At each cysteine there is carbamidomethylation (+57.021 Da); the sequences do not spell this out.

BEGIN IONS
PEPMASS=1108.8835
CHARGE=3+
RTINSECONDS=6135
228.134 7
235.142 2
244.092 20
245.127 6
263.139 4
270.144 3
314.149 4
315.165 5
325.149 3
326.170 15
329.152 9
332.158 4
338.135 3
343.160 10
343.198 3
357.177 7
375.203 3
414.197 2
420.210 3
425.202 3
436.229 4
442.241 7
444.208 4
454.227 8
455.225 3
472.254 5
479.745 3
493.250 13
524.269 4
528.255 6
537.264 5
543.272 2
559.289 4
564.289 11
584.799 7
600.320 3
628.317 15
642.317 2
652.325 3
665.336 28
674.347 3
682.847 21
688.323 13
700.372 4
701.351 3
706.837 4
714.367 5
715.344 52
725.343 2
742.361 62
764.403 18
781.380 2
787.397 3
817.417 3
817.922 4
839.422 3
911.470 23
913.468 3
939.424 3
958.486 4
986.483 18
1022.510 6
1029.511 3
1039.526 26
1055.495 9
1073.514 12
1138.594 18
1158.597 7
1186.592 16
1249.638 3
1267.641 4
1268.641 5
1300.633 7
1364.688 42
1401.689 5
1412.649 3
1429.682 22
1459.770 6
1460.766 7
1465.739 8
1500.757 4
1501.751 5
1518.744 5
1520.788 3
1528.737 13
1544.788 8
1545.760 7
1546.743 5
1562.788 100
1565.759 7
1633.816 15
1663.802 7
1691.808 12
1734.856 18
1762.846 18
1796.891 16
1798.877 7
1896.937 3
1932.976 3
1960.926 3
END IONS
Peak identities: y4 (436.229); y5 (493.250); y6 (564.289); y7 (665.336); y8 (764.403); y9 (911.470); y10 (1039.526); y11 (1138.594); y12 (1267.641); y13 (1364.688); y13^2 (682.847); y14 (1465.739); y15 (1562.788); y16 (1633.816); y16^2 (817.417); y17 (1796.891); b3 (329.152); b4 (442.241); b5 (628.317); b6 (742.361); b7 (839.422); b7^2 (420.210); b8 (986.483); b9 (1073.514); b9^2 (537.264); b10 (1186.592); b11 (1300.633); b12 (1429.682); b12^2 (715.344); b13 (1528.737); b14 (1691.808); b15 (1762.846); b17 (1960.926); b18^2 (1029.511); y10-NH3 (1022.510); y12-H2O (1249.638); y15-H2O (1544.788); y15-NH3 (1545.760); b6-NH3 (725.343); b9-H2O (1055.495); b9-H2O^2 (528.255); b10-H2O^2 (584.799); b11-NH3^2 (642.317); b12-NH3 (1412.649); b12-NH3^2 (706.837); a5 (600.320); a6 (714.367); a8 (958.486); a10 (1158.597); a12 (1401.689); a13 (1500.757); a15 (1734.856); internal LN (228.134); internal VY-CO (235.142); internal NE (244.092); internal PF (245.127); internal VY (263.139); internal APT (270.144); internal PFS-H2O (314.149); internal SLN (315.165); internal NEV-H2O (325.149); internal PEV (326.170); internal PFS (332.158); internal NEV (343.160); internal LNE (357.177); internal VQF (375.203); internal PTPE (425.202); internal SLNE (444.208); internal PEVQ (454.227); internal PTPEV (524.269); internal PFSLN (559.289); internal PTPEVQ (652.325); internal PFSLNE (688.323); y16^2 isotope (817.922); y12 isotope (1268.641); a13 isotope (1501.751)
Match: RGDIWNPFSLNEVYAPTPEVQFVTAGGGFR
Conf.: 0.99
Precursor error: -2.3 ppm; Backbone bonds with an ion: 24 of 29; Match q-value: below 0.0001; From protein: LPS-assembly protein LptD (NITMOv2_1443, A0A0K2GA99); Organism: Nitrospira moscoviensis; Neutral mass: 3323.629 Da; Order taken from the database: R1-D3, G27-R30

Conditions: The biological material was derived from Nitrospira moscoviensis. Recorded for this sample: run type: fraction series; strain: M-1; genome: NZ_CP011801.1; material: cells; medium: NOB mineral salts medium with nitrite; setting: membrane bioreactor, steady state; extract: soluble protein fraction, high pH reversed-phase fractionated; fraction: high pH fraction 8. The enzyme used for digestion was trypsin. What were the spectra measured on? Q Exactive.